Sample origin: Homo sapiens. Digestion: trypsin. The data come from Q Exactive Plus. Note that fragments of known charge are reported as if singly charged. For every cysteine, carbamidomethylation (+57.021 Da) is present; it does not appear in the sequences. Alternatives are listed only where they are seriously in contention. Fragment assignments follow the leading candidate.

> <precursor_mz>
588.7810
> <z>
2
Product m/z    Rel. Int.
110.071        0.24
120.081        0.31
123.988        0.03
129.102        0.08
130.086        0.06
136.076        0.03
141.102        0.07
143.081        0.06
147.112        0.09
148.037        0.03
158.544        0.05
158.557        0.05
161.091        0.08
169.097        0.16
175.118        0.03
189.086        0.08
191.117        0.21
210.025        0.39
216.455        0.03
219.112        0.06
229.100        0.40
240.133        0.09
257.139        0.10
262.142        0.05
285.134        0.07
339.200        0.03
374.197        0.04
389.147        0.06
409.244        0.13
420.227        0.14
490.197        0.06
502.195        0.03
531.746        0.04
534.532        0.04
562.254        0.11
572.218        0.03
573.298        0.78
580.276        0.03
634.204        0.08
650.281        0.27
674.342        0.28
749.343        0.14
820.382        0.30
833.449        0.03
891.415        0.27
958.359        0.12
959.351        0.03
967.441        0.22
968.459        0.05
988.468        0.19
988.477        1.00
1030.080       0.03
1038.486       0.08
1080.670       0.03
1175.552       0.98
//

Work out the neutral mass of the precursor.
1175.547 Da; that is (m/z − 1.00728) times 2.

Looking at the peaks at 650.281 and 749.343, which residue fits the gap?
The gap equals 99.062 and corresponds to valine (V), which has a residue mass of 99.068.

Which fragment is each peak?
147.112 is y1; 262.142 is y2; 650.281 is y6; 749.343 is y7; 820.382 is y8; 891.415 is y9; 988.477 is y10; 189.086 is b2; 129.102 is y1-H2O; 130.086 is y1-NH3; 161.091 is a2; 580.276 is parent-NH3++; 240.133 is internal PAA; 339.200 is internal PAAV; 389.147 is internal GAME

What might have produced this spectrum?
STPAAVGAMEDK
Probability correct: 0.99

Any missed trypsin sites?
None were missed.

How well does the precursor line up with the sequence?
Using the theoretical m/z of 588.7819, one obtains an error of -1.5 ppm.

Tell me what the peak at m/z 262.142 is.
The ion observed at m/z 262.142 is y2. It represents the last 2 residues (DK), charge 1+.